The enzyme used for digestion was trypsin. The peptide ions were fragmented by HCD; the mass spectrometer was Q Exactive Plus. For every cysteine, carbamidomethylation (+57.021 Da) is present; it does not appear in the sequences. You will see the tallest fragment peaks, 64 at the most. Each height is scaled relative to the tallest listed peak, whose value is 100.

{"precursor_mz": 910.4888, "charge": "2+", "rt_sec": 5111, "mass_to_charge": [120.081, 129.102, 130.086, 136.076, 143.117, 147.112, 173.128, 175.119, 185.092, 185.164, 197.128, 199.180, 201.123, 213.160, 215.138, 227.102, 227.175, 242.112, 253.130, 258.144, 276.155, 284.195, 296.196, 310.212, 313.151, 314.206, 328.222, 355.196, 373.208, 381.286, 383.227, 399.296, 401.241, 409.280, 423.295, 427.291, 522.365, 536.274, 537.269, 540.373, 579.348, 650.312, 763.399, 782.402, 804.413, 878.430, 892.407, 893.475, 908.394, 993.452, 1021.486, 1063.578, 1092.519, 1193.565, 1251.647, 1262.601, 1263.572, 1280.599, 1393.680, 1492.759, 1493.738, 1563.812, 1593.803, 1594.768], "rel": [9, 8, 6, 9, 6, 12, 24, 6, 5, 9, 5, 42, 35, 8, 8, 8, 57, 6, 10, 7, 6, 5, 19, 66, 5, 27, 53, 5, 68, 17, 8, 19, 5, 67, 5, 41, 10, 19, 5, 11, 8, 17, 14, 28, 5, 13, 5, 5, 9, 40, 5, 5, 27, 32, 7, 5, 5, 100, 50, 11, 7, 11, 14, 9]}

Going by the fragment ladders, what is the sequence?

The precursor, m/z 910.4888 with charge state 2+, has neutral mass 1818.963 Da.

From a start of water plus a proton (19.018), the y ions read from the C-terminal end:
y1 147.112: +128.094 = K
y2 276.155: +129.043 = E
y3 373.208: +97.053 = P
y4 536.274: +163.066 = Y
y5 650.312: +114.038 = N
y6 763.399: +113.087 = L/I
y7 878.430: +115.031 = D
y8 993.452: +115.022 = D
y9 1092.519: +99.067 = V
y10 1193.565: +101.046 = T
y11 1280.599: +87.034 = S
y12 1393.680: +113.081 = L/I
y13 1492.759: +99.079 = V
y14 1593.803: +101.044 = T
MH+ exceeds the last y ion by 226.17, corresponding to maybe L/I + L/I

We read the b series from the N-terminus, starting from a proton (1.007):
b2 227.175: +226.168 = maybe L/I + L/I
b3 328.222: +101.047 = T
b4 427.291: +99.069 = V
b5 540.373: +113.082 = L/I

Sequence with mass gaps: <gap 226.168>TVLSTVDDLNYPEK. I and L are not distinguished.

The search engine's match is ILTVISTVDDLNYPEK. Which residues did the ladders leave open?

IL weighs 226.168, for the gap of 226.168.
Calculated mass 1818.961 Da; observed 1818.963 Da.

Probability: 99%
Annotated peaks: 1280.60 y11; 373.21 y3; 409.28 b4-H2O; 310.21 b3-H2O; 227.18 b2; 328.22 b3; 1393.68 y12; 199.18 a2; 427.29 b4; 993.45 y8; 201.12 int. TV; 1193.57 y10; 314.21 int. LTV; 1092.52 y9; 173.13 int. TV-CO; 536.27 y4; 296.20 int. LTV-H2O; 399.30 a4; 650.31 y5; 1593.80 y14; 763.40 y6; 878.43 y7; 147.11 y1; 540.37 b5; 1492.76 y13; 522.37 b5-H2O; 136.08 imm. Y; 185.16 int. VI-CO; 129.10 y1-H2O; 215.14 int. LT; 227.10 int. PE; 213.16 int. VI; 258.14 y2-H2O; 130.09 y1-NH3; 276.16 y2; 1263.57 y11-NH3; 355.20 y3-H2O; 197.13 int. LT-H2O; 401.24 int. TVIS